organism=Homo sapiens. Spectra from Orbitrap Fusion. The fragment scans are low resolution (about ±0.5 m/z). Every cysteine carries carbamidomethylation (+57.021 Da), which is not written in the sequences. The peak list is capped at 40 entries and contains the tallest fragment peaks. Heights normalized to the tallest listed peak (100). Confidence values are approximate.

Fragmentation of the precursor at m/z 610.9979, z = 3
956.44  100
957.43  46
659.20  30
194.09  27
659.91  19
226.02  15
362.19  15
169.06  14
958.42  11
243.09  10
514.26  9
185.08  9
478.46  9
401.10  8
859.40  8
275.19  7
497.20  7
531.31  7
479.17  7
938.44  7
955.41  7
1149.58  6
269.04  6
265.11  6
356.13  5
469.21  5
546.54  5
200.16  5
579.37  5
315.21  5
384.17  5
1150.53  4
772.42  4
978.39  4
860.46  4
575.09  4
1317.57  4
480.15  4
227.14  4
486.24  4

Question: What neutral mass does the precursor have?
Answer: First m/z − 1.00728, then × 3: 1829.972 Da.

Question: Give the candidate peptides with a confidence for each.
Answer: GTQNIPAGK[Label:13C(6)15N(2)]PSLQTSSAR[Label:13C(6)15N(4)] - 99%

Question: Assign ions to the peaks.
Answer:
y1	185.08
b3-H2O	269.04
b4	401.10
y9^2	479.17
a5	486.24
b5-NH3	497.20
b5	514.26
y5	531.31
y6	659.20
y7	772.42
y8	859.40
y8+i	860.46
y9-H2O	938.44
b10-NH3	955.41
y9	956.44
y9+i	957.43
y11	1149.58
y11+i	1150.53
y13	1317.57

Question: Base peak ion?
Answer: At m/z 956.44 the ion is y9, which denotes the last 9 residues (PSLQTSSAR), charge 1+.

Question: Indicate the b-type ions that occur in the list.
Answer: b4 and b5.